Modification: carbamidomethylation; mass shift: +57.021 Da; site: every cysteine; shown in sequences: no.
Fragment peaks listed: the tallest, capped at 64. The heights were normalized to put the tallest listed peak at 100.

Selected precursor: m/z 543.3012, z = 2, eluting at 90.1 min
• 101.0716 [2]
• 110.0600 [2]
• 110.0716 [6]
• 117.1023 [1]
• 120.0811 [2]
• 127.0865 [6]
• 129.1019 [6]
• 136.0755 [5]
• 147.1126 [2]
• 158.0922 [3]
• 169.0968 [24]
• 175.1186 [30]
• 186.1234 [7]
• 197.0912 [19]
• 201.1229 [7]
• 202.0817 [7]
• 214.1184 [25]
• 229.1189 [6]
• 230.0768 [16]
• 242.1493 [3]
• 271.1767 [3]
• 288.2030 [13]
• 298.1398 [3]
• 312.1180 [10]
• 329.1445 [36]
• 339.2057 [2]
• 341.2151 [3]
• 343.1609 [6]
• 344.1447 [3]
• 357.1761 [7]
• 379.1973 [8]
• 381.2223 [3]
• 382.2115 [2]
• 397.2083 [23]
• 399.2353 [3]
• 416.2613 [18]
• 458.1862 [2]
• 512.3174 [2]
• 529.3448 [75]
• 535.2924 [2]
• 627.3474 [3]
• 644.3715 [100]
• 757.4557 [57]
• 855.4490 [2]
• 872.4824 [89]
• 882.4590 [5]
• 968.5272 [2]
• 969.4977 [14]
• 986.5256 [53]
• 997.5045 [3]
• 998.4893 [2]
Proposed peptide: VNDLEVQLR - 99%
Elemental formula: C46H80N14O16
Mass error: +0.2 ppm
Explained intensity: 74%
Bond coverage: 7 of 8
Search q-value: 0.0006
Measured neutral mass: 1084.588 Da
Stretches of unproven order: E5-V6
Ions assigned: y1 +R 175.1186; y2 +L 288.2030; y3 +Q 416.2613; y5 +EV 644.3715; y6 +L 757.4557; y7 +D 872.4824; y8 +N 986.5256; b2 +VN 214.1184; b3 +D 329.1445; y1-NH3 158.0922; y2-NH3 271.1767; y3-NH3 399.2353; y5-NH3 627.3474; y7-NH3 855.4490; y8-NH3 969.4977; b2-NH3 197.0912; b3-NH3 312.1180; a2 186.1234; int DL-CO 201.1229; int ND-CO 202.0817; int DL 229.1189; int ND 230.0768; int QL 242.1493; int VQL 341.2151; int NDL 343.1609; int EVQ 357.1761; imm. Q 101.0716

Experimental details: Enzymatic digestion was performed using trypsin. Spectra from Q Exactive.